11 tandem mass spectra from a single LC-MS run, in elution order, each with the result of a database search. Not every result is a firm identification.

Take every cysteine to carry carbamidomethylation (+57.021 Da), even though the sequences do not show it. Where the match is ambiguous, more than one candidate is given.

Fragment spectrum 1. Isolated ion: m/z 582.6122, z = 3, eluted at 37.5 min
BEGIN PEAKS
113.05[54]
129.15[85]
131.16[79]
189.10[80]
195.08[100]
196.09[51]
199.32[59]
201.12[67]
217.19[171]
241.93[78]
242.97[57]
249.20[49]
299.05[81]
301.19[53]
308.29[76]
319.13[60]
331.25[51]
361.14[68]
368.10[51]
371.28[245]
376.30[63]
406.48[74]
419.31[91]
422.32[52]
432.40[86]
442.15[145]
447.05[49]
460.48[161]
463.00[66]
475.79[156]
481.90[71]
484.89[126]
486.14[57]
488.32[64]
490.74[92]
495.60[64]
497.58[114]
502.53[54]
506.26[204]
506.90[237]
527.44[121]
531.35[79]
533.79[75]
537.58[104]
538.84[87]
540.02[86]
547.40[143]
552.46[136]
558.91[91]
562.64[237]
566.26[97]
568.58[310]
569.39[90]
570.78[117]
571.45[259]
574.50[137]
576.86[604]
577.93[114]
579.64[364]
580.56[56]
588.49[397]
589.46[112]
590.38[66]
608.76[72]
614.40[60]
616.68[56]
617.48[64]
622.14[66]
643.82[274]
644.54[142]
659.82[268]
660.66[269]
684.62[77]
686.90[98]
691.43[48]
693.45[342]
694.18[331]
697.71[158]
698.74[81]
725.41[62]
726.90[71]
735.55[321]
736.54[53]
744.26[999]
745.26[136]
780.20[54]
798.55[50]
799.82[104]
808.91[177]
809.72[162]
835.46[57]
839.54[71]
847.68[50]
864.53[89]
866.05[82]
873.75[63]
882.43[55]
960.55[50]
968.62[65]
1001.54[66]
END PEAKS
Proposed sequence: (+43.01)-SETVERHEFGAEVGR
Estimated confidence: probable, 85%
Modifications: carbamylation on the N-terminus
Elemental formula: C72H112N24O27
Cleavages seen: 10 of 14
Fragment annotation: 131.16 b1, 331.25 y3, 442.15 b7²⁺, 460.48 y4 or b4, 497.58 b8-H2O²⁺, 531.35 y5, 576.86 precursor-H2O³⁺, 579.64 y10²⁺, 588.49 y6, 643.82 b11²⁺ or y11²⁺, 693.45 y12²⁺, 735.55 y7, 736.54 y7 iso1, 744.26 y13²⁺, 864.53 y8, 882.43 b7, 1001.54 y9

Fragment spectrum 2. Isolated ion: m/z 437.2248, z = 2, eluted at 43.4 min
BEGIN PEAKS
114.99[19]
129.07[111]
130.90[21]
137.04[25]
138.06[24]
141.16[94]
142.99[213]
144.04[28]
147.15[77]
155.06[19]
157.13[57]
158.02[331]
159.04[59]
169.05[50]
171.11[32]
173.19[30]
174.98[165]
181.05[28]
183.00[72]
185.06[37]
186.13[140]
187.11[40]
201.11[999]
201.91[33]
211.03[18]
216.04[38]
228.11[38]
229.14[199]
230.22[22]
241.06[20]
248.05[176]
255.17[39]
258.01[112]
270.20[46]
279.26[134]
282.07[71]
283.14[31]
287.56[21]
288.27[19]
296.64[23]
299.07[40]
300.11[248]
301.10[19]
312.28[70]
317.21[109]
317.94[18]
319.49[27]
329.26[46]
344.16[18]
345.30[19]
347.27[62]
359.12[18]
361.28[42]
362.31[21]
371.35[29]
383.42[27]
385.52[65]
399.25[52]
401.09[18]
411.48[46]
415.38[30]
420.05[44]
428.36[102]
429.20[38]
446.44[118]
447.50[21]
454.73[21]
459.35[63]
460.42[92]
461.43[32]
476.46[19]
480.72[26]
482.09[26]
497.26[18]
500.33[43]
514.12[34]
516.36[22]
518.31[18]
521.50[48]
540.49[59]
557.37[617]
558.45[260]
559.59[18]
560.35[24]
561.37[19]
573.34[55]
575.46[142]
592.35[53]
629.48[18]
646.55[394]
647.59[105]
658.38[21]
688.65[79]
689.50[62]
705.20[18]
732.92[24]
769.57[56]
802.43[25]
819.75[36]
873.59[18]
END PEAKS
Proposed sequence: (+43.01)-LAAEEAAR
Estimated confidence: probable, 85%
Could also be: NAMPVWR (outside chance, 5%)
Different peptides fit this precursor.
Modifications: carbamylation on the N-terminus
Elemental formula: C35H60N12O14
Cleavages seen: 5 of 7
Fragment annotation (best match): 129.07 a1, 174.98 y1, 229.14 y2-NH3, 317.21 y3, 446.44 y4, 447.50 y4 iso1, 557.37 b5, 558.45 b5 iso1, 575.46 y5, 646.55 y6, 647.59 y6 iso1

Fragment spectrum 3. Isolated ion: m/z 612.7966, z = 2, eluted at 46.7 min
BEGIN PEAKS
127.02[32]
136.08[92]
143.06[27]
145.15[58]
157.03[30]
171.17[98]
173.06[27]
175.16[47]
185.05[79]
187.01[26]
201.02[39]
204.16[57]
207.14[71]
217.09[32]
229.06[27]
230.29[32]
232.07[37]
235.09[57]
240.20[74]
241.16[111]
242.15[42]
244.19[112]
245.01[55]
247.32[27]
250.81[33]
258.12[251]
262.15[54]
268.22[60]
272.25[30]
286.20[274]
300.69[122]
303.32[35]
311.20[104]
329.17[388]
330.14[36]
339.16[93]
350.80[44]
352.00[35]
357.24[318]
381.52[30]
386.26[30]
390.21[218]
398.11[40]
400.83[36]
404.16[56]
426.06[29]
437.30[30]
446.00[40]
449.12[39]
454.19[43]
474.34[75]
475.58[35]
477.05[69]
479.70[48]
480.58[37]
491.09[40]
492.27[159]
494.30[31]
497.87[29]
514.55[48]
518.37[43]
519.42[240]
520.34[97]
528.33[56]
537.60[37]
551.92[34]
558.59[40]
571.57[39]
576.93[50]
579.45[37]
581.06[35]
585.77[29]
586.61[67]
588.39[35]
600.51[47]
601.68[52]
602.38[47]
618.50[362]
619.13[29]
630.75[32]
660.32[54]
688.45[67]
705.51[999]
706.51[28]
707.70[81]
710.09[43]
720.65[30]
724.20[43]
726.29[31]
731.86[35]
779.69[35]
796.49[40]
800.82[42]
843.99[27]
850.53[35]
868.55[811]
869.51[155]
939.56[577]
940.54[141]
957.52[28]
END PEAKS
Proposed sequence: N(+0.98)GIAYSVEQSR
Estimated confidence: secure, 99%
Modifications: deamidation on N1
Elemental formula: C51H81N15O20
Cleavages seen: 9 of 10
Fragment annotation: 136.08 imm. Y, 145.15 a2, 173.06 b2, 175.16 y1, 244.19 y2-H2O, 258.12 a3, 262.15 y2, 268.22 b3-H2O, 286.20 b3, 339.16 b4-H2O, 357.24 b4, 390.21 y3, 519.42 y4, 520.34 b5, 618.50 y5, 705.51 y6, 850.53 y7-H2O, 868.55 y7, 869.51 y7 iso1, 939.56 y8, 940.54 y8 iso1

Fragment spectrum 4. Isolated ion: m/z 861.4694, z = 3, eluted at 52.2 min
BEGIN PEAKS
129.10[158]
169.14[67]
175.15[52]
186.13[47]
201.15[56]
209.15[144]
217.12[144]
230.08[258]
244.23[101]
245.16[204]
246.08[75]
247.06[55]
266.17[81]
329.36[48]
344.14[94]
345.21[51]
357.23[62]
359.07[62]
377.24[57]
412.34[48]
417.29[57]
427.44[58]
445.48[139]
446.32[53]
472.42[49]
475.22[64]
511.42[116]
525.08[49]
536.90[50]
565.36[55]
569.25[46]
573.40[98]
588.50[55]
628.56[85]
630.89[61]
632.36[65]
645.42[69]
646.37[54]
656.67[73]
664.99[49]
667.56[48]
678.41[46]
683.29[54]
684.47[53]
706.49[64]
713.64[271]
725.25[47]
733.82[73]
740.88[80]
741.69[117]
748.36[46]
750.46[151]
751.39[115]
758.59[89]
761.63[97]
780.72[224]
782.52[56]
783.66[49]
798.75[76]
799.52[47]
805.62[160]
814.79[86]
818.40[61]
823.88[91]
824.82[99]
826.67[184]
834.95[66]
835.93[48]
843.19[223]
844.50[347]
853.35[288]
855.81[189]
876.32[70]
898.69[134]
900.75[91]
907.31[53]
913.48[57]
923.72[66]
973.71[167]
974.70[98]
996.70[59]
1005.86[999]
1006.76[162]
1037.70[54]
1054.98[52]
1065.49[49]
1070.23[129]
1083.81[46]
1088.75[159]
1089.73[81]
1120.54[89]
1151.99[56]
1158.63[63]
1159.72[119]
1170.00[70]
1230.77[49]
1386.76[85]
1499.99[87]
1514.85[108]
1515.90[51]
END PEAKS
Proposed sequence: LMVTKPIDGKPATAAN(+0.98)GGTIGIAAASR
Estimated confidence: probable, 95%
Modifications: deamidation on N16
Elemental formula: C111H192N32O36S
Cleavages seen: 16 of 26
Fragment annotation: 244.23 y2-H2O, 427.44 b4-H2O, 445.48 b4, 446.32 b4 iso1, 573.40 b5, 588.50 y6, 628.56 y7-NH3, 645.42 y7, 713.64 y23³⁺, 750.46 y17²⁺, 758.59 y8, 805.62 b16²⁺ or y18-H2O²⁺, 814.79 y18²⁺, 823.88 y26³⁺, 843.19 y19²⁺, 855.81 precursor-H2O³⁺, 898.69 b8, 900.75 y20²⁺, 973.71 y11, 974.70 y11 iso1, 1005.86 y22²⁺, 1083.81 b10, 1088.75 y12, 1089.73 y12 iso1, 1120.54 y24²⁺, 1159.72 y13, 1170.00 y25²⁺, 1230.77 y14, 1499.99 y17

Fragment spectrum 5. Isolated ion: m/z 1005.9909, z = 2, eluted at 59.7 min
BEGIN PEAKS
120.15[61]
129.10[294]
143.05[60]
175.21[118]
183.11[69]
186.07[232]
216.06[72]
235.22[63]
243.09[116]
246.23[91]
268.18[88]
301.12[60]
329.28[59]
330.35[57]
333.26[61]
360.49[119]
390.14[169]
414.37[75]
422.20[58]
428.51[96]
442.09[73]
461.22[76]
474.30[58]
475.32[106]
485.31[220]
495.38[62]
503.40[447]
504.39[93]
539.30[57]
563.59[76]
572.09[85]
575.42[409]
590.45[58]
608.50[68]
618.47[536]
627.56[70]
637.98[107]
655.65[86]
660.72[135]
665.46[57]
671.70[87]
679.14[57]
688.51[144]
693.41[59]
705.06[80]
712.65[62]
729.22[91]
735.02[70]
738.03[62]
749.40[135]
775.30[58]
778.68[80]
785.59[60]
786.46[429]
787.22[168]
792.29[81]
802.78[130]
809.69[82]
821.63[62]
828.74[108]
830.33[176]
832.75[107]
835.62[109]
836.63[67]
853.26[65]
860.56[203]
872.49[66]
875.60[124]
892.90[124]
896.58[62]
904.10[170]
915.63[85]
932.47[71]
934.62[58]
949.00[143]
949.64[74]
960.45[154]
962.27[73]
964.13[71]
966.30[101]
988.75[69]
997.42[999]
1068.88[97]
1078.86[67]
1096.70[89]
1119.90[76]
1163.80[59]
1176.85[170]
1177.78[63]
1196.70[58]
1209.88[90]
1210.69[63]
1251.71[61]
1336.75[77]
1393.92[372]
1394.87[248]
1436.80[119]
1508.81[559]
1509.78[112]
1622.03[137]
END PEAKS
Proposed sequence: FGGKLN(+0.98)GCGGFINISQNAR
Estimated confidence: secure, 99%
Modifications: deamidation on N6
Elemental formula: C86H135N27O27S
Cleavages seen: 15 of 18
Fragment annotation: 175.21 y1, 246.23 y2, 360.49 y3, 390.14 b4, 475.32 a5 or b10²⁺, 485.31 b5-H2O, 503.40 b5, 504.39 b5 iso1, 575.42 y5, 590.45 a6, 618.47 b6, 688.51 y6, 785.59 y7-NH3, 802.78 y7 or y15-H2O²⁺, 835.62 b8, 836.63 b8 iso1, 875.60 y16²⁺ or b9-NH3, 904.10 y17²⁺, 915.63 y8, 949.64 b10, 997.42 precursor-H2O²⁺, 1096.70 b11, 1119.90 y10, 1176.85 y11, 1177.78 y11 iso1, 1209.88 b12, 1210.69 b12 iso1, 1336.75 y12, 1393.92 y13, 1394.87 y13 iso1, 1436.80 b14, 1508.81 y14, 1509.78 y14 iso1, 1622.03 y15

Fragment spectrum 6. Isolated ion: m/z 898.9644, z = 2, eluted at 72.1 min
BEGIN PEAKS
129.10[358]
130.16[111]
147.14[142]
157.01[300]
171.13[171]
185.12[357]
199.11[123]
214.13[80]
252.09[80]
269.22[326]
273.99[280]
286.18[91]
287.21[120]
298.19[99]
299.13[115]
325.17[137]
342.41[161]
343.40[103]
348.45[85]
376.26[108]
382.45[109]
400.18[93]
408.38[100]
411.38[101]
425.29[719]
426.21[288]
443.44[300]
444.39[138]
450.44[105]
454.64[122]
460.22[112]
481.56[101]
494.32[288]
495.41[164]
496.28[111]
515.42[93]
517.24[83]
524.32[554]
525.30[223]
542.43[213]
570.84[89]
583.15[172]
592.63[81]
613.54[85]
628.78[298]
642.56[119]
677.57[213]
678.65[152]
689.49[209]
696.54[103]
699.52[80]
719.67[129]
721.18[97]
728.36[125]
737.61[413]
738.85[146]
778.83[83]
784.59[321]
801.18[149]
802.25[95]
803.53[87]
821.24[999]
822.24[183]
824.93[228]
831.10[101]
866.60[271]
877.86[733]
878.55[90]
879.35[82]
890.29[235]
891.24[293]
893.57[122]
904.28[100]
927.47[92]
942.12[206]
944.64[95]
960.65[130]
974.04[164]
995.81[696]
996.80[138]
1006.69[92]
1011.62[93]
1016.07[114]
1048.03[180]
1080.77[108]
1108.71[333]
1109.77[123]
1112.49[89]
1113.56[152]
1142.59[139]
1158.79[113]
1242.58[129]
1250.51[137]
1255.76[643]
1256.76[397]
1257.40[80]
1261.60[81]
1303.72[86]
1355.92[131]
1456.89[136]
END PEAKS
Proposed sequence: (+43.01)-IGQTVFIEESRPYSK
Estimated confidence: probable, 90%
Modifications: carbamylation on the N-terminus
Elemental formula: C80H125N21O26
Cleavages seen: 11 of 14
Fragment annotation: 129.10 a1 or y1-H2O, 147.14 y1, 157.01 b1, 214.13 b2, 325.17 b3-NH3, 342.41 b3, 425.29 b4-H2O, 443.44 b4, 494.32 y4, 524.32 b5-H2O, 542.43 b5, 689.49 b6, 737.61 y6, 784.59 b7-H2O, 821.24 y14²⁺, 866.60 y7, 890.29 precursor-H2O²⁺, 995.81 y8, 996.80 y8 iso1, 1108.71 y9, 1109.77 y9 iso1, 1255.76 y10, 1256.76 y10 iso1, 1303.72 b11

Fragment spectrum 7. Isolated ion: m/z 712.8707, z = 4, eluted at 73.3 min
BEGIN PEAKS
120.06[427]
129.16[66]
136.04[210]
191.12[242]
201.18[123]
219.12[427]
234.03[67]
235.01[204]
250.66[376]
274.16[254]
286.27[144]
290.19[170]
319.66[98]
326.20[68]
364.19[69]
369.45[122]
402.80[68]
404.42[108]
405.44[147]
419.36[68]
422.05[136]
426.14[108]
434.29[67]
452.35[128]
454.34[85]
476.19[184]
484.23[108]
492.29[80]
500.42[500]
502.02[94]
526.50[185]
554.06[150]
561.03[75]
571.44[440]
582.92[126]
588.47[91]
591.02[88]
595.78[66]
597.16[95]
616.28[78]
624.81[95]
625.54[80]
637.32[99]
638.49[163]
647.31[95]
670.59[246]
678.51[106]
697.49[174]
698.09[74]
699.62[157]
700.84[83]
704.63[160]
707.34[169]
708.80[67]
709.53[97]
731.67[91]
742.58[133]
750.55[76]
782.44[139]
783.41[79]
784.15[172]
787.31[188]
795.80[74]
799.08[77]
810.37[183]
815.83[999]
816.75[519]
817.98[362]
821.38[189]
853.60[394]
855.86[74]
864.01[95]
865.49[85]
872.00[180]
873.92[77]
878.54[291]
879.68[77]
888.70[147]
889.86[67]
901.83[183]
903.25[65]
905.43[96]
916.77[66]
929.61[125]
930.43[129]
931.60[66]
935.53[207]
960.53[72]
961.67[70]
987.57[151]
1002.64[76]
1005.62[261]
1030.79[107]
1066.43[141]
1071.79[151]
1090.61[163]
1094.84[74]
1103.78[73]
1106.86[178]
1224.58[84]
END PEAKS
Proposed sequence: FAALPHAAVLDLGCGGGHVTYAVAPQ(+0.98)VR
Estimated confidence: secure, 98%
Modifications: deamidation on Q26
Elemental formula: C128H198N36O36S
Cleavages seen: 14 of 27
Fragment annotation: 120.06 imm. F, 136.04 imm. Y, 201.18 b2-H2O, 219.12 b2, 250.66 y4²⁺ or b5²⁺, 274.16 y2, 290.19 b3, 500.42 y4 or b5, 554.06 b11²⁺, 571.44 y5, 637.32 b6, 670.59 y6, 678.51 y13²⁺, 698.09 y14-H2O²⁺, 707.34 y14²⁺, 784.15 y23³⁺ or b24³⁺, 787.31 y15²⁺, 815.83 y16²⁺, 878.54 b9, 879.68 b9 iso1, 929.61 y18²⁺, 987.57 y9-H2O, 1005.62 y9, 1106.86 y22²⁺ or b11

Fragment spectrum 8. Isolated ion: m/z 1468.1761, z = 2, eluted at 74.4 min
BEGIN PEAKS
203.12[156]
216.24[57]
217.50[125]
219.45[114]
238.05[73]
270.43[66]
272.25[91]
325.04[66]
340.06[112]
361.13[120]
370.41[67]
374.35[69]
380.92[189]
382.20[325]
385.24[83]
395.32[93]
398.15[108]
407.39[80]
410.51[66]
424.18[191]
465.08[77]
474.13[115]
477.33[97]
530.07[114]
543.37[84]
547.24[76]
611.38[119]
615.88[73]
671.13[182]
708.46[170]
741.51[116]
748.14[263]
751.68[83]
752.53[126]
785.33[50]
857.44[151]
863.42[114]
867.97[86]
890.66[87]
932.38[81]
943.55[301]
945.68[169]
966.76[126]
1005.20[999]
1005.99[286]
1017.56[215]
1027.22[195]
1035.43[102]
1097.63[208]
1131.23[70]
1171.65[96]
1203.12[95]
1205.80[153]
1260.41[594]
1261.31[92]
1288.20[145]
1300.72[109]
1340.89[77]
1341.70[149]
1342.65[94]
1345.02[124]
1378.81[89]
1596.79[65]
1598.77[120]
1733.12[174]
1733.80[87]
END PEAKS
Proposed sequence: VMADGSDLTDAQPAFDPQTHEPMVSFK as its M+1 isotope
Estimated confidence: outside chance, 35%
Fragment annotation: 203.12 a2, 380.92 y3, 474.13 b5, 611.38 y5, 1005.20 b10

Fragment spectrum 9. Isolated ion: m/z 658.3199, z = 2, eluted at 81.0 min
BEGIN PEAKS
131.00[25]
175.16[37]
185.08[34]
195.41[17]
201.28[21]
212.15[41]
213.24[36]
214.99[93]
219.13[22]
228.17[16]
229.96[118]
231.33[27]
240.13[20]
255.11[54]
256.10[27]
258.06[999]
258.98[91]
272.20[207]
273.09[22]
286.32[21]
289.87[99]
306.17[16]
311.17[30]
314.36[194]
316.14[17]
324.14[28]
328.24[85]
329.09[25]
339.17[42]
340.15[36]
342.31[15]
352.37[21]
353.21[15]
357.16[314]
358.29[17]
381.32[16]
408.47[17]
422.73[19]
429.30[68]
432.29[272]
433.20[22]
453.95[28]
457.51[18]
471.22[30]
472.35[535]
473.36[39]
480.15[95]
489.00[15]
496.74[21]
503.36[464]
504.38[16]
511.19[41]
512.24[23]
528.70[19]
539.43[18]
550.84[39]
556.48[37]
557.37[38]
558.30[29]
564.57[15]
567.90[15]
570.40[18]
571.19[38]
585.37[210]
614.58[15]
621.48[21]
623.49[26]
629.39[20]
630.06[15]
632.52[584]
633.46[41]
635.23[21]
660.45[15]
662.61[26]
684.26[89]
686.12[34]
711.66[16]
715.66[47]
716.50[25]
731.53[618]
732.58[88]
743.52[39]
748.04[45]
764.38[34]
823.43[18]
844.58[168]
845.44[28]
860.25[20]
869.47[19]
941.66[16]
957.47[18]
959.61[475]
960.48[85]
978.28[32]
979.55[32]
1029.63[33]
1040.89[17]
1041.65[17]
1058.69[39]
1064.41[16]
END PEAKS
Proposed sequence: (+43.01)-DVVDIVEACPR
Estimated confidence: favoured, 80%
Fragment annotation: 131.00 a1, 175.16 y1, 258.06 b2, 272.20 y2, 339.17 b3-H2O, 357.16 b3, 358.29 b3 iso1, 432.29 y3, 433.20 y3 iso1, 472.35 b4, 473.36 b4 iso1, 480.15 y8²⁺, 503.36 y4, 504.38 y4 iso1, 585.37 b5, 632.52 y5, 633.46 y5 iso1, 684.26 b6, 731.53 y6, 732.58 y6 iso1, 844.58 y7, 845.44 y7 iso1, 959.61 y8, 960.48 y8 iso1, 1058.69 y9

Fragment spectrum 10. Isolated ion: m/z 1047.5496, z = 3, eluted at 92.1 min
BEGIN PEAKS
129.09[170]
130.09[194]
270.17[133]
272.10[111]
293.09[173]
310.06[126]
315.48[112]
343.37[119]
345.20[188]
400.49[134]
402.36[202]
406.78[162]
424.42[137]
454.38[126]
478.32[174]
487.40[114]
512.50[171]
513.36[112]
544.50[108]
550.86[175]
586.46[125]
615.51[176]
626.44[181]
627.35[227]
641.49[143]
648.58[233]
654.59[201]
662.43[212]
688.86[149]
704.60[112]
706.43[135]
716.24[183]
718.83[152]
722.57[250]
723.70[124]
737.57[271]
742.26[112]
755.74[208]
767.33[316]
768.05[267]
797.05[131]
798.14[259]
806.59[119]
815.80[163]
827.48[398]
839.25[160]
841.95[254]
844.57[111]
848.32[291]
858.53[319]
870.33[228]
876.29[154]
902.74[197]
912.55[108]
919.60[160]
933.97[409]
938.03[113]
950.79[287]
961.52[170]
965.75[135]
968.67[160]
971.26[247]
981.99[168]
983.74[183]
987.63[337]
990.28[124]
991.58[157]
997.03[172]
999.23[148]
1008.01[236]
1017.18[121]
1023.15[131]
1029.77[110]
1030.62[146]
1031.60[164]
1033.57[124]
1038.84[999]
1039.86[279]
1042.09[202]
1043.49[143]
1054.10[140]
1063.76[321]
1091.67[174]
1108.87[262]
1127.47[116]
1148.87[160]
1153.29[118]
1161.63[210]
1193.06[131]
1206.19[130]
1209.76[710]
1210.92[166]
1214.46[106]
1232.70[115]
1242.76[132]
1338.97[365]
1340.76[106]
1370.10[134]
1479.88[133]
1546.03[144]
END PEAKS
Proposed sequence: ASLALEHDLLPPSLHAAELNPDIPFEAMK as its M+1 isotope
Estimated confidence: uncertain, 45%
Fragment annotation: 343.37 b4, 478.32 y4, 704.60 b7-H2O or y6-H2O, 722.57 y6 or b7, 798.14 b15²⁺, 841.95 y15²⁺, 933.97 b18²⁺, 950.79 y8 or b9, 990.28 b19²⁺, 1063.76 b10, 1153.29 b22²⁺, 1161.63 y10, 1209.76 y22²⁺ or b23²⁺, 1546.03 y14

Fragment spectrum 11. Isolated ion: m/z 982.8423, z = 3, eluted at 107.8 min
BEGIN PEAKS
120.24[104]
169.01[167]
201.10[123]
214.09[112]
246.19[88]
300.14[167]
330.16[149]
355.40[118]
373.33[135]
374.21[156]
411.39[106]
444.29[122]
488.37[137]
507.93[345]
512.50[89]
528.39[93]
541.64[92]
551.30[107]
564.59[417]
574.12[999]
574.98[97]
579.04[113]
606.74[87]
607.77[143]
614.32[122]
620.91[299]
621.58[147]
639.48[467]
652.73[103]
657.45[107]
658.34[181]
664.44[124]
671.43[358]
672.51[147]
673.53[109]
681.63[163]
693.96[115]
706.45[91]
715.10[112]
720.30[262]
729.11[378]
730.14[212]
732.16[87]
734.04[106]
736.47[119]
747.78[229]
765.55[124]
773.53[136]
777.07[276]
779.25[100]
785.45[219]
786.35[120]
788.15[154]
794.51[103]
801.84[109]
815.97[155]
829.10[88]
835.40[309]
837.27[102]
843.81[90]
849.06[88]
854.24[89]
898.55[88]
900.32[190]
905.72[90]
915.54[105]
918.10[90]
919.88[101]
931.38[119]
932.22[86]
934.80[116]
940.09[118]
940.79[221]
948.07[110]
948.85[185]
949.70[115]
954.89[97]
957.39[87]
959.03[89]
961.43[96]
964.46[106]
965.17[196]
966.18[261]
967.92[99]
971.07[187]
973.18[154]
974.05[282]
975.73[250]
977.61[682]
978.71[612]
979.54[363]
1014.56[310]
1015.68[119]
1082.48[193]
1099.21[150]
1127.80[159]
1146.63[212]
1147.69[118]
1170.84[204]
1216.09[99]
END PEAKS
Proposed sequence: LREEPFELLLTDIVMPEM(+15.99)DGIELAR as its M+1 isotope
Estimated confidence: secure, 98%
Modifications: oxidation on M18
Elemental formula: C130H213N31O42S2
Cleavages seen: 13 of 24
Fragment annotation: 120.24 imm. F, 246.19 y2, 488.37 y4, 507.93 b8²⁺, 528.39 b4, 564.59 b9²⁺, 574.12 y10²⁺, 620.91 b10²⁺, 639.48 y11²⁺, 658.34 y6, 671.43 b11²⁺, 729.11 b12²⁺, 773.53 y7, 785.45 b13²⁺, 835.40 b14²⁺, 1014.56 b8, 1015.68 b8 iso1, 1146.63 y10, 1147.69 y10 iso1

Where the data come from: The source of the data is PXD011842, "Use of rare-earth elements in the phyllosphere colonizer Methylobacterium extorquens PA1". The origin of the sample is Methylorubrum extorquens PA1. Experimental condition: strain: PA1; material: bacterial cells. Digestion was done with trypsin. These are HCD spectra acquired on Orbitrap Fusion. Fragment tolerance: 0.5 m/z.